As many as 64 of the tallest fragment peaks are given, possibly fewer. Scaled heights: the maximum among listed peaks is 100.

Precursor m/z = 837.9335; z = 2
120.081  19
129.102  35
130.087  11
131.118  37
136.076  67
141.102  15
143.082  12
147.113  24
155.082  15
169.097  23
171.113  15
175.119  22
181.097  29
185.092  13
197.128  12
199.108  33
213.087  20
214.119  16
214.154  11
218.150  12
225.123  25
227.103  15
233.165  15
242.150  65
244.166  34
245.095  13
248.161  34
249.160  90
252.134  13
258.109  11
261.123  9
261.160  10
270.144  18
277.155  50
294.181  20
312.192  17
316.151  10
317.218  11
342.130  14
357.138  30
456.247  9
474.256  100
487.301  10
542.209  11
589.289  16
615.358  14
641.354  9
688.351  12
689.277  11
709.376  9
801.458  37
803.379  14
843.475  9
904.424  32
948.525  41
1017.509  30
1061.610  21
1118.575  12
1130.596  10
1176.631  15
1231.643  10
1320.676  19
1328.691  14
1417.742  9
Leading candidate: AADPGSDLFSVQALQR
Confidence: 0.99
Alternatives: -
Modifications: none
Formula: C72H115N21O25
Mass error: +9.0 ppm
Backbone bonds with an ion: 9 of 15
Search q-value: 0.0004
Species: Felis catus
Order not fixed by the main ion series: P4-S6, S10-V11, A13-Q15
Ion assignments:
120.081	imm(F)
143.082	b2
175.119	y1
258.109	b3
487.301	y4
615.358	y5
709.376	y13 2+
801.458	y7
948.525	y8
1061.610	y9
1176.631	y10
1417.742	y13
Looks chimeric with: YIAPTILTDVDPETK, charge 2, m/z 838.44; its peaks: y1 147.113, y2 248.161, b2 277.155, y4 474.256, y6 688.351, y7 803.379, y8 904.424, y9 1017.509, y10 1130.596, y11 1231.643, y12 1328.691

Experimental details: Sample organism: Felis catus. Sample conditions: material: brain tissue; health: healthy. enzyme=trypsin. Acquisition: HCD on Q Exactive HF.